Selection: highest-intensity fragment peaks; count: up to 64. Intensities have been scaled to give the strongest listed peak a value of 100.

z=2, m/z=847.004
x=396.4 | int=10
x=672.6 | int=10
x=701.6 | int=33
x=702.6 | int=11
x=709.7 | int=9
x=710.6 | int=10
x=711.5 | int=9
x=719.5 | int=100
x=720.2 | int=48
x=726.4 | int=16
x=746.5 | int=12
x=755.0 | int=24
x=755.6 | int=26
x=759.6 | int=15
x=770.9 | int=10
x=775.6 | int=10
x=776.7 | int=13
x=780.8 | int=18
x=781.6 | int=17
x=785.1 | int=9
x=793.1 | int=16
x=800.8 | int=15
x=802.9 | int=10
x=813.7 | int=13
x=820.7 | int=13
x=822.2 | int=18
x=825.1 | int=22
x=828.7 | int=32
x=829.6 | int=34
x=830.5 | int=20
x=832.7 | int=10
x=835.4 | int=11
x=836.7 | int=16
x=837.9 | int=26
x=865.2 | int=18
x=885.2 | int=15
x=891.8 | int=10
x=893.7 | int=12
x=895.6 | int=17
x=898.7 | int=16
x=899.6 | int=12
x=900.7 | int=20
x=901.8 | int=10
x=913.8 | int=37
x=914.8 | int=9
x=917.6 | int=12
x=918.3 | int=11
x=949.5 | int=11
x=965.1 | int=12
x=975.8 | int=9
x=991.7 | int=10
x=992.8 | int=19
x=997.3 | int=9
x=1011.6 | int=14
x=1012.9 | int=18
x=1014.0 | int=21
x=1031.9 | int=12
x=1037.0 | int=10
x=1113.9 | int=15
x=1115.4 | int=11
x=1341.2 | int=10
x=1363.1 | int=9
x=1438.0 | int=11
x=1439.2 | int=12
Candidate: AIAPNLTVLVGELVGAR [almost certain]
Molecular formula: C76H133N21O22
Theoretical neutral mass: 1691.9934 Da
Intensity explained: 29%
Backbone bonds with an ion: 6 of 16
Observed mass: 1691.993 Da
Ions assigned: y7 = 701.6 | y8 = 800.8 | y9 = 913.8 | y10 = 1012.9 | y11 = 1113.9 | y14 = 1438.0 | y14 2+ = 719.5 | b8 = 780.8 | b9 = 893.7 | b10 = 992.8 | b10-NH3 = 975.8 | b11-H2O = 1031.9 | y7 isotope = 702.6 | y9 isotope = 914.8

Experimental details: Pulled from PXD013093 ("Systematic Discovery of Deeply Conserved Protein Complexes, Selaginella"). Sample origin: Selaginella moellendorffii. Co-fractionation mass spectrometry of a native protein extract from the spike moss Selaginella moellendorffii to discover conserved protein complexes. One extract from green tissue was separated by size exclusion chromatography and by a triple-column ion exchange series, and each fraction was analysed by LC-MS/MS. The protease used was trypsin. The data come from Orbitrap Fusion Lumos. Fragment masses are of low resolution, good to about 0.5 m/z.